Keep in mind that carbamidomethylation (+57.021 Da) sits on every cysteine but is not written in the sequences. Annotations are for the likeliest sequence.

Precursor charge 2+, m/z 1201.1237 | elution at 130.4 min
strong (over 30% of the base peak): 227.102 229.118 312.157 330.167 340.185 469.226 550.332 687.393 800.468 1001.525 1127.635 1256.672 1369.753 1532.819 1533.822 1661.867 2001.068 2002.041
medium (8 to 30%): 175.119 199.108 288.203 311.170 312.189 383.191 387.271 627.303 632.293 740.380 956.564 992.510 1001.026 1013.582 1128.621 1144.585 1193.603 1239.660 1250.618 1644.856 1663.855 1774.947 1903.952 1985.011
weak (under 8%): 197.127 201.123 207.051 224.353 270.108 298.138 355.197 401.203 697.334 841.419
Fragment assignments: 175.119: y1 | 199.108: int(PE-CO) | 201.123: a2 | 227.102: int(PE) | 229.118: b2 | 288.203: y2 | 298.138: int(APE) | 312.157: b3-H2O | 330.167: b3 | 340.185: int(PEI) | 383.191: b4-H2O | 387.271: y3 | 401.203: b4 | 469.226: int(PEIE) | 550.332: y4 | 627.303: b6 | 632.293: int(PEIEY) | 687.393: y5 | 740.380: b7 | 800.468: y6 | 956.564: y8 | 992.510: y17-NH3++ | 1001.026: y17++ | 1013.582: y9 | 1127.635: y10 | 1144.585: y20++ | 1239.660: y11-NH3 | 1256.672: y11 | 1369.753: y12 | 1532.819: y13 | 1533.822: y13 iso1 | 1644.856: y14-NH3 | 1661.867: y14 | 1774.947: y15 | 2001.068: y17
Proposed peptide: IDTAPEIEYIENGGVLHYVLR [99%]
Modifications: none
Molecular formula: C109H169N27O34
Theoretical neutral mass: 2400.2325 Da
Mass error: +0.1 ppm
Matched intensity: 79%
Backbone bonds with an ion: 18 of 20
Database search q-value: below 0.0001
Protein match: Aconitate hydratase (acnA, Q5LR20)
Protein's organism: Ruegeria pomeroyi
Order taken from the database: P5-E6, G14-V15

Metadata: The study's record names Alteromonas macleodii and Ruegeria pomeroyi DSS-3. Sample details: strain: DSS-3; material: cells; medium: acetate. Peptides were produced with trypsin as the protease. Acquisition was done on Orbitrap Fusion.